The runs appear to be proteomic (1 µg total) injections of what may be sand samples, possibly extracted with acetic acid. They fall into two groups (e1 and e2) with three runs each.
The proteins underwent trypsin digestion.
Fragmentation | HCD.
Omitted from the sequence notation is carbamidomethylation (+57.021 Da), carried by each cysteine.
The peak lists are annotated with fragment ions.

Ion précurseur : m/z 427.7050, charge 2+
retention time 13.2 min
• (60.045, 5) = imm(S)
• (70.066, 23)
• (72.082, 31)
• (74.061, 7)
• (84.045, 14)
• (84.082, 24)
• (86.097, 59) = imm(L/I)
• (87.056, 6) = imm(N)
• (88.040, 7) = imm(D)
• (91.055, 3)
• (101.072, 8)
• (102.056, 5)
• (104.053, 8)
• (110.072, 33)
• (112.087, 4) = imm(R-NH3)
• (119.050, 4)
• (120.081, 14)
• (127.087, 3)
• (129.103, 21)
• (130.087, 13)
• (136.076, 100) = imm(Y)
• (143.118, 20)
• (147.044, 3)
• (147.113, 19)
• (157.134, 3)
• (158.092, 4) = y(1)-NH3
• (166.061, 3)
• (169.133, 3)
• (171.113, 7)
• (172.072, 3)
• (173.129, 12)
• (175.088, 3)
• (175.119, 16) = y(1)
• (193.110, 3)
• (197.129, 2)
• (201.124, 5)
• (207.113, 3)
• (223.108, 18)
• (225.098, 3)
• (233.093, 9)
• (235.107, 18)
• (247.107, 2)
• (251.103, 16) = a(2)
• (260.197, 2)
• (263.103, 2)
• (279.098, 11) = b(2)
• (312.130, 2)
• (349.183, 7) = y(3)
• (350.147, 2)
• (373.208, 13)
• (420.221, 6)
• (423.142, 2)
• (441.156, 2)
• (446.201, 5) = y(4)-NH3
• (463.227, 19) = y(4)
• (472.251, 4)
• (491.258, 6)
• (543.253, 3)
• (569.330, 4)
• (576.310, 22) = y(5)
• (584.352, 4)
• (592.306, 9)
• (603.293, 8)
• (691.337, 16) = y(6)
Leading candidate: YDINSSR (probable, 95%)
Elemental formula: C35H55N11O14
Explained intensity: 41%
Cleavages seen: 5 of 6
Residues the ladder does not order: none